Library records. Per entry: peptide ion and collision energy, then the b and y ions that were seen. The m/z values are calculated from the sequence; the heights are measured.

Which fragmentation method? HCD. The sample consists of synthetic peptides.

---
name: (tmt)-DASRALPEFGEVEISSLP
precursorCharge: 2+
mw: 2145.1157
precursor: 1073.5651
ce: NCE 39
MZ: [815.9174, 701.8618, 751.3961, 116.0706, 872.4594, 637.3406, 345.1971, 1402.7164, 843.4886, 1069.5840, 608.8298, 915.9754, 1630.8274, 730.4045, 229.1547, 416.2343, 901.4702, 959.4914, 1216.6523, 1273.6738, 1501.7848, 503.2663]
i: [100, 92, 39, 15, 14, 12, 11, 10, 9, 8, 7, 7, 6, 4, 3, 2, 2, 2, 2, 2, 2, 1]
ion: ["b_13++", "b_11++", "b_12++", "y_1", "b_14++", "b_10++", "b_1", "b_11", "b_6", "b_8", "b_9++", "b_15++", "b_13", "b_5", "y_2", "b_2", "y_17++", "b_16++", "b_9", "b_10", "b_12", "b_3"]

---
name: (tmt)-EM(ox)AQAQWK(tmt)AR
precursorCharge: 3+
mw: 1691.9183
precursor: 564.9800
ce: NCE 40
MZ: [175.1190, 594.3459, 359.2128, 988.5890, 789.4933, 558.8274, 246.1561, 506.2482, 459.2796, 494.7981, 577.2853, 1116.6476, 395.2503, 603.4139, 705.3439, 917.5519, 1187.6847, 724.3920]
i: [100, 48, 26, 15, 13, 12, 11, 11, 10, 10, 9, 9, 7, 7, 6, 6, 6, 4]
ion: ["y_1", "y_8++", "b_1", "y_6", "y_4", "y_7++", "y_2", "b_2", "y_5++", "y_6++", "b_3", "y_7", "y_4++", "y_3", "b_4", "y_5", "y_8", "b_8++"]

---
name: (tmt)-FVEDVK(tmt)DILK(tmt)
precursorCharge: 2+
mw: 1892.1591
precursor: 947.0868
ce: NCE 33
MZ: [587.4022, 376.2757, 602.4438, 720.3766, 1291.7299, 1173.7971, 646.3685, 489.3598, 644.9156, 377.2386, 476.3070, 605.3496, 1176.7029, 717.4708, 819.4450, 1417.8667, 758.9712, 702.9106, 588.8551, 1288.8241]
i: [100, 73, 72, 56, 54, 38, 37, 28, 25, 22, 22, 17, 15, 14, 14, 14, 11, 10, 9, 9]
ion: ["y_6++", "y_1", "y_3", "b_4", "b_7", "y_6", "b_7++", "y_2", "y_7++", "b_1", "b_2", "b_3", "b_6", "y_4", "b_5", "y_8", "y_9++", "b_8++", "b_6++", "y_7"]

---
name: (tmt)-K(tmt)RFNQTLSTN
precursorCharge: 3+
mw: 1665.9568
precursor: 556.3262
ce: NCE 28
MZ: [717.4351, 767.9589, 673.9191, 133.0608, 234.1084, 617.3770, 321.1405, 566.8532, 502.8239, 372.2682]
i: [100, 72, 69, 66, 37, 23, 9, 6, 3, 2]
ion: ["b_8++", "b_9++", "b_7++", "y_1", "y_2", "b_6++", "y_3", "b_5++", "b_4++", "b_2++"]

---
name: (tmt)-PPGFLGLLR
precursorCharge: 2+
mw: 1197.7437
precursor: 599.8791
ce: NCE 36
MZ: [872.5353, 175.1190, 911.5552, 798.4711, 1024.6393, 628.3656, 741.4497, 775.4825, 458.3085, 288.2030, 327.2230, 481.2972, 571.3926, 436.7713, 718.4610, 401.2871]
i: [100, 98, 80, 71, 51, 29, 18, 9, 7, 6, 6, 6, 5, 3, 3, 2]
ion: ["y_8", "y_1", "b_7", "b_6", "b_8", "b_4", "b_5", "y_7", "y_4", "y_2", "b_1", "b_3", "y_5", "y_8++", "y_6", "y_3"]

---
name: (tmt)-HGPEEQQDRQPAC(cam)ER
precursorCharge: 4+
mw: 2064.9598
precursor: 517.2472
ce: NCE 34
MZ: [424.2506, 708.8179, 325.6766, 644.2966, 580.2673, 773.3392, 367.2291, 390.1979, 458.7245, 516.2380, 632.2820, 548.2461, 184.1182, 464.1922, 175.1190, 212.6289, 478.9023, 717.8498, 454.2272, 650.3459, 261.1553, 779.3885, 821.8655, 316.6447, 535.2293, 567.2533, 436.2161, 653.8205, 760.3406, 304.1616, 850.3763, 511.2532, 518.2565, 575.7700, 907.4471]
i: [100, 90, 71, 70, 67, 55, 51, 42, 36, 32, 32, 30, 28, 20, 19, 17, 17, 17, 13, 13, 12, 12, 12, 10, 10, 10, 6, 6, 6, 4, 4, 3, 3, 3, 3]
ion: ["b_2", "y_11++", "b_4++", "y_10++", "y_9++", "y_12++", "b_1", "b_5++", "y_7++", "y_8++", "y_5", "y_13+++", "b_1++", "y_3", "y_1", "b_2++", "b_10+++", "b_10++", "b_6++", "b_4", "b_3++", "b_5", "y_13++", "y_5++", "y_4", "y_14+++", "b_9+++", "b_9++", "y_6", "y_2", "y_14++", "b_11+++", "b_7++", "b_8++", "b_6"]

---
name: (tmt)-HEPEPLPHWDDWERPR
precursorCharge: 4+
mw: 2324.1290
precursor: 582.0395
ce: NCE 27
MZ: [697.3234, 496.2717, 410.2136, 722.3671, 297.1659, 802.3918, 361.6872, 580.2676, 465.2180, 648.7971, 367.2291, 372.2010, 432.8671, 743.3947, 932.5039, 272.1717, 858.4217, 429.7145, 175.1190, 753.8655, 248.6395, 428.2728, 1159.5280, 325.1544, 466.7556, 487.2279, 535.2637, 593.3245, 915.4395, 973.4486, 214.6400, 557.3154, 819.4199, 184.1182]
i: [100, 58, 43, 40, 30, 29, 26, 26, 25, 25, 23, 17, 15, 14, 11, 9, 9, 8, 6, 6, 5, 4, 4, 3, 3, 3, 3, 3, 3, 3, 2, 2, 2, 1]
ion: ["y_10++", "b_2", "b_5++", "b_4", "b_3++", "y_12++", "b_4++", "y_8++", "y_10+++", "y_9++", "b_1", "y_5++", "y_9+++", "y_5", "b_6", "y_2", "y_6", "y_6++", "y_1", "y_11++", "b_2++", "y_3", "y_8", "y_7+++", "b_6++", "y_7++", "y_12+++", "b_3", "y_14++", "y_7", "y_3++", "y_4", "b_5", "b_1++"]

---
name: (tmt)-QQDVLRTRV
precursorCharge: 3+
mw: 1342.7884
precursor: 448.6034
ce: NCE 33
MZ: [372.2480, 601.3143, 322.7137, 486.2874, 358.2288, 700.3827, 485.2876, 493.7907, 535.8114]
i: [100, 94, 56, 13, 11, 8, 3, 3, 3]
ion: ["y_6++", "b_3", "y_5++", "b_2", "b_1", "b_4", "b_6++", "y_8++", "b_7++"]